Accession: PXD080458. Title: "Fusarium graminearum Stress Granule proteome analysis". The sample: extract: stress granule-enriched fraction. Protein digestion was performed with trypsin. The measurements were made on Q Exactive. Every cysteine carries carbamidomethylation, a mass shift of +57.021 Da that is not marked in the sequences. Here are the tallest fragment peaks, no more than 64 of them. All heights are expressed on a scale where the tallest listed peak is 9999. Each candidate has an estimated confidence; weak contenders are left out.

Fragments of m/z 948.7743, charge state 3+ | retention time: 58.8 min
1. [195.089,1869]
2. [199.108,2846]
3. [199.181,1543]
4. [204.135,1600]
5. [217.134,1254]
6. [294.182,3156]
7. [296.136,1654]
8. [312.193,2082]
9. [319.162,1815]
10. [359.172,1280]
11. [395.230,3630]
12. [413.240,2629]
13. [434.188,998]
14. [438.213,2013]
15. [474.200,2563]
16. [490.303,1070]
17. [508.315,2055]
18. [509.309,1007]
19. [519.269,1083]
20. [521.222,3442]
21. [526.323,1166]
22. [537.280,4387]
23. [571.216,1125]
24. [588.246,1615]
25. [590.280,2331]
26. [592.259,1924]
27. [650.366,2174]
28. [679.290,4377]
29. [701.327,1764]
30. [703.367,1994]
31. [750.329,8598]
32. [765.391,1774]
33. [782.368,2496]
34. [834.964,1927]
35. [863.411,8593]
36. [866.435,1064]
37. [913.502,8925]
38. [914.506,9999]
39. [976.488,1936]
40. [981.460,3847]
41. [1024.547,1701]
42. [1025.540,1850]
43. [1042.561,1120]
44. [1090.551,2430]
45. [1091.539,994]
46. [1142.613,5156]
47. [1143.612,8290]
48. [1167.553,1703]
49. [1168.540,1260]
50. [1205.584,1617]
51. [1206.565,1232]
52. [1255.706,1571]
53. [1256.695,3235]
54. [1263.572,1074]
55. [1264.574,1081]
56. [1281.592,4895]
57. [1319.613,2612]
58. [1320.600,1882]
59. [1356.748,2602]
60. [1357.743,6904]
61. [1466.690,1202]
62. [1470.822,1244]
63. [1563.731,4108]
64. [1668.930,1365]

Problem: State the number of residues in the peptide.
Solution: Residue count: 27.

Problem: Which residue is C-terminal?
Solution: K = lysine.

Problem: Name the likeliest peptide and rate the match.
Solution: GHTAAVLDTDWNPFNDNIIASASDDGK - almost certain, 99%

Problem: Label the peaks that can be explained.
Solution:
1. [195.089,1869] b2
2. [199.108,2846] ?
3. [199.181,1543] ?
4. [204.135,1600] y2
5. [217.134,1254] ?
6. [294.182,3156] ?
7. [296.136,1654] b3
8. [312.193,2082] ?
9. [319.162,1815] y3
10. [359.172,1280] internal NPF
11. [395.230,3630] ?
12. [413.240,2629] ?
13. [434.188,998] y4
14. [438.213,2013] b5
15. [474.200,2563] internal PFND
16. [490.303,1070] ?
17. [508.315,2055] ?
18. [509.309,1007] ?
19. [519.269,1083] b6-H2O
20. [521.222,3442] y5
21. [526.323,1166] ?
22. [537.280,4387] b6
23. [571.216,1125] ?
24. [588.246,1615] internal PFNDN
25. [590.280,2331] ?
26. [592.259,1924] y6
27. [650.366,2174] b7
28. [679.290,4377] y7
29. [701.327,1764] internal PFNDNI
30. [703.367,1994] ?
31. [750.329,8598] y8
32. [765.391,1774] b8
33. [782.368,2496] y15 2+
34. [834.964,1927] ?
35. [863.411,8593] y9
36. [866.435,1064] b9
37. [913.502,8925] ?
38. [914.506,9999] ?
39. [976.488,1936] y10
40. [981.460,3847] b10
41. [1024.547,1701] ?
42. [1025.540,1850] ?
43. [1042.561,1120] ?
44. [1090.551,2430] y11
45. [1091.539,994] ?
46. [1142.613,5156] ?
47. [1143.612,8290] ?
48. [1167.553,1703] b11
49. [1168.540,1260] ?
50. [1205.584,1617] y12
51. [1206.565,1232] ?
52. [1255.706,1571] ?
53. [1256.695,3235] ?
54. [1263.572,1074] b24 2+
55. [1264.574,1081] b12-NH3
56. [1281.592,4895] b12
57. [1319.613,2612] y13
58. [1320.600,1882] ?
59. [1356.748,2602] ?
60. [1357.743,6904] ?
61. [1466.690,1202] y14
62. [1470.822,1244] ?
63. [1563.731,4108] y15
64. [1668.930,1365] ?
Probable second peptide in the scan: LLPTITITQPILGADAEK (2+, m/z 947.55): y6 = 590.280 | y7 = 703.367 | y9 = 913.502 | y11 = 1142.613 | y13 = 1356.748